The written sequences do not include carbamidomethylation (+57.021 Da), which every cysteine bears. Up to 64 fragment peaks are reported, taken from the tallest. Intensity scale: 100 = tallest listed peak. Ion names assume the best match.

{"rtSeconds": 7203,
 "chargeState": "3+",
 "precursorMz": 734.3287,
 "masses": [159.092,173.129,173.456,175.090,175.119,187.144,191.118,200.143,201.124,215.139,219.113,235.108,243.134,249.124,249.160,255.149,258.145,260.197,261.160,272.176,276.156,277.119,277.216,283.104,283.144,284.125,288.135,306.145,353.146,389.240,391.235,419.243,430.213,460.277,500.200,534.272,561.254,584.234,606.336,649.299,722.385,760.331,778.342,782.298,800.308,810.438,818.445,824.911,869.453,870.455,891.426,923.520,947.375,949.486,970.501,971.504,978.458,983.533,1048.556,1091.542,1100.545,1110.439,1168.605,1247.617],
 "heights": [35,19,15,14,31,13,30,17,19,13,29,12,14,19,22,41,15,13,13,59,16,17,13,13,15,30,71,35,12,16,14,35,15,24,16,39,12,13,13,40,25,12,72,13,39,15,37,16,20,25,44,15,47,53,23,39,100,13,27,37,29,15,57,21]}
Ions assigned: y1 +R at 175.12, y3 +LM at 419.24, y4 +D at 534.27, y5 +D at 649.30, y6 +E at 778.34, y7 +L at 891.43, y8 +S at 978.46, y9 +L at 1091.54, b6 at 584.23, b8 +SE at 800.31, b9 +F at 947.38, b10 +Y at 1110.44, y6-H2O at 760.33, b3-H2O at 283.10, b8-H2O at 782.30, int PGE at 284.13, int PGESE at 500.20
Peptide: QGDPGESEFYLSLEDDLMR
Est. probability: 99%
Modified residues: none
Elemental formula: C94H141N23O36S
Theoretical neutral mass: 2199.9630 Da
Backbone bonds with an ion: 11 of 18
Species: Fusobacterium nucleatum

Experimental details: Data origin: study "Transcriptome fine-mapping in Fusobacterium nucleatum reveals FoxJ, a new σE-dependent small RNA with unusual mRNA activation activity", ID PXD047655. The specimen is from Fusobacterium nucleatum subsp. nucleatum ATCC 23726. Recorded for this sample: strain: ATCC 23726; material: cells; genome: NZ_CP028109.1. The enzyme used for digestion was trypsin. These are HCD spectra acquired on Orbitrap Fusion.